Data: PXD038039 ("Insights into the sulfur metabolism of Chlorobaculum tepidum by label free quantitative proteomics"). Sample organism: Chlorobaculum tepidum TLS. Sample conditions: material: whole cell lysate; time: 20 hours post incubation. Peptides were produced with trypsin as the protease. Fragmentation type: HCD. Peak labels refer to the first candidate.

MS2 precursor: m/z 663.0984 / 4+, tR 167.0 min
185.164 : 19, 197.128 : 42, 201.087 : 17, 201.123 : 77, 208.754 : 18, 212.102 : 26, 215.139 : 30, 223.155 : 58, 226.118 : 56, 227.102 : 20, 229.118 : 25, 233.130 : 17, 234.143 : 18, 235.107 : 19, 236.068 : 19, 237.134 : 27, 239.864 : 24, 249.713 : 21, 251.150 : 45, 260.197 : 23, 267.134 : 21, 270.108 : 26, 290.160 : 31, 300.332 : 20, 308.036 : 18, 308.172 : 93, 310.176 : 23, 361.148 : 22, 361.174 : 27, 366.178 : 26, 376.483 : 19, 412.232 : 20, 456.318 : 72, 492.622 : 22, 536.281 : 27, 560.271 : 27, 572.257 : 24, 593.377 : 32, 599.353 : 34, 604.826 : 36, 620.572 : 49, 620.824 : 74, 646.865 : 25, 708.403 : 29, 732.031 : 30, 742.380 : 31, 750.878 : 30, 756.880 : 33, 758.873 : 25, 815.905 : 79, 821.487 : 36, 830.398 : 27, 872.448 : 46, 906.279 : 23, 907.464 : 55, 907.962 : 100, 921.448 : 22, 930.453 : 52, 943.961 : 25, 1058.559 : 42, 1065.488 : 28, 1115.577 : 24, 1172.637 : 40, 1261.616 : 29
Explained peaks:
260.20  y2 +IK
456.32  y4 +PV
593.38  y5 +H
708.40  y6 +D
821.49  y7 +I
620.57  y21^4
308.17  b3 +AVH
536.28  b5 +ID
732.03  b19^3
290.16  b3-H2O
620.82  y21^4 13C
Suggested sequence: AVHIDLDEVDRLTGFM(+15.99)IDHPVIK, probability 0.90
Modified residues: oxidation on M16 | Molecular formula: C118H189N31O36S | Calculated monoisotopic mass: 2648.3632 Da | Precursor error: +0.5 ppm | Cleavages seen: 8 of 22 | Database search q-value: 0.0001 | Protein match: Aldehyde dehydrogenase family protein (CT1573, Q8KC53) | Protein positions: 181-203 | Protein's organism: Chlorobaculum tepidum | Observed mass: 2648.364 Da